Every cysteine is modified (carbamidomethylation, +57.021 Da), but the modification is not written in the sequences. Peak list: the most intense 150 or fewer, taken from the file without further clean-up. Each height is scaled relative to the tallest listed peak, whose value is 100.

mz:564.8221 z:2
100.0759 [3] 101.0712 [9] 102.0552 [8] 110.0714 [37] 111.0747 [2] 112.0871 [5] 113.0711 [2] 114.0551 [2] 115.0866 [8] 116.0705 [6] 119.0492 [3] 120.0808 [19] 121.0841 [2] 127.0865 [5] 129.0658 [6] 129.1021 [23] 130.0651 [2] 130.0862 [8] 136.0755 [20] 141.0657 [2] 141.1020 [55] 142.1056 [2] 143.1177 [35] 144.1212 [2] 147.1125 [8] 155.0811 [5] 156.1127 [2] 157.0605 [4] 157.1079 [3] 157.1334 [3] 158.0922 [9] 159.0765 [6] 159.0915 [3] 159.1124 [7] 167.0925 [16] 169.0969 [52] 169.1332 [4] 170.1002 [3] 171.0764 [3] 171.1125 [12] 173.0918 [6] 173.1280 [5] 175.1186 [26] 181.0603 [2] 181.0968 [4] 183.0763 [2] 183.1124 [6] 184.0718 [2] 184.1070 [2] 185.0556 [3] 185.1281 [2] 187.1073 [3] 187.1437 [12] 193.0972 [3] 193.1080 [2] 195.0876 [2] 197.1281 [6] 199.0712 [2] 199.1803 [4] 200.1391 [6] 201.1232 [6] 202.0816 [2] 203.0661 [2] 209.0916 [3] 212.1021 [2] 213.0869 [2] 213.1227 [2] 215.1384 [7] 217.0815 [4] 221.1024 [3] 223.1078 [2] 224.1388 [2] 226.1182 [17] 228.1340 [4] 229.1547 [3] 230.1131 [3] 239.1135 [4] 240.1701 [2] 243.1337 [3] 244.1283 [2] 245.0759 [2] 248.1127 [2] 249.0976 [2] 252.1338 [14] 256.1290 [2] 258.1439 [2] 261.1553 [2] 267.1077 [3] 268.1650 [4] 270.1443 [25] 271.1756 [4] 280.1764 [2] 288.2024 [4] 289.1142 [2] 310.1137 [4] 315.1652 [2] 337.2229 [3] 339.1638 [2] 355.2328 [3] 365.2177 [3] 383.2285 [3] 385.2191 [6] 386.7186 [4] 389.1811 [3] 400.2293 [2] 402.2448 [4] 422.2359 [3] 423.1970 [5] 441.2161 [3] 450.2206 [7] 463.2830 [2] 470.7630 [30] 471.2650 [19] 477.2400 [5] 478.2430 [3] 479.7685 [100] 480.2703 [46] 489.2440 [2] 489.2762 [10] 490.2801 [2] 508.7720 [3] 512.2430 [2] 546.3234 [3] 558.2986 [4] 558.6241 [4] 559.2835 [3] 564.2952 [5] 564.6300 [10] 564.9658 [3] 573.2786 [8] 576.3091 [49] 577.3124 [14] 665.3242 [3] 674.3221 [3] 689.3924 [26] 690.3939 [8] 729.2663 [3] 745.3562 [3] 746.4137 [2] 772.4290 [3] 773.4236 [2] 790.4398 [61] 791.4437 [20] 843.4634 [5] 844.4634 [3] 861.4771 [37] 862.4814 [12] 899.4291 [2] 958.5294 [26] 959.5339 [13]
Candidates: {"AVPATLSSNLR": "99%"}
Modified residues: none | Chemical formula: C48H85N15O16 | Theoretical neutral mass: 1127.6299 Da | Intensity explained: 67% | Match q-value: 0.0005 | Organism: Brugia malayi
Interpreted peaks: {"112.09": "imm R-NH3", "141.10": "internal-PA-CO", "142.11": "internal-PA-CO isotope", "143.12": "a2", "144.12": "a2 isotope", "155.08": "internal-AT-H2O", "157.11": "y1-H2O", "158.09": "y1-NH3", "169.10": "internal-PA", "169.13": "internal-VP-CO", "170.10": "internal-PA isotope", "171.11": "b2", "173.09": "internal-AT", "173.13": "internal-LS-CO", "175.12": "y1", "183.11": "internal-LS-H2O", "184.07": "internal-SN-H2O", "187.14": "internal-TL-CO", "197.13": "internal-VP", "200.14": "internal-NL-CO", "201.12": "internal-LS", "202.08": "internal-SN", "215.14": "internal-TL", "228.13": "internal-NL", "240.17": "a3", "252.13": "internal-PAT-H2O", "268.17": "b3", "270.14": "internal-PAT", "271.18": "y2-NH3", "288.20": "y2", "289.11": "internal-SSN", "315.17": "internal-SNL", "383.23": "internal-PATL", "385.22": "y3-NH3", "386.72": "y7-H2O^2", "402.24": "y3", "422.24": "b5-H2O", "470.76": "y9-H2O^2", "471.27": "y4-H2O", "479.77": "y9^2", "480.27": "y9^2 isotope", "489.28": "y4", "490.28": "y4 isotope", "558.30": "y5-H2O", "559.28": "y5-NH3", "576.31": "y5", "577.31": "y5 isotope", "689.39": "y6", "690.39": "y6 isotope", "772.43": "y7-H2O", "790.44": "y7", "791.44": "y7 isotope", "843.46": "y8-H2O", "844.46": "y8-H2O isotope", "861.48": "y8", "862.48": "y8 isotope", "958.53": "y9", "959.53": "y9 isotope"}

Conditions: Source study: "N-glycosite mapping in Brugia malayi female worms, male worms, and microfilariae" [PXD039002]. The sample under study is from Brugia malayi. Worm lysis in SDS/DTT, FASP trypsin digestion, optional Fbs1-GYR N-glycopeptide enrichment, PNGase F deglycosylation in 18O water; nanoLC C18 (Aurora 25 cm) 180 min gradient, Q Exactive, top-10 stepped-energy HCD, technical triplicates. Protease for the digest: trypsin. Spectra were acquired by HCD fragmentation; the instrument was Q Exactive.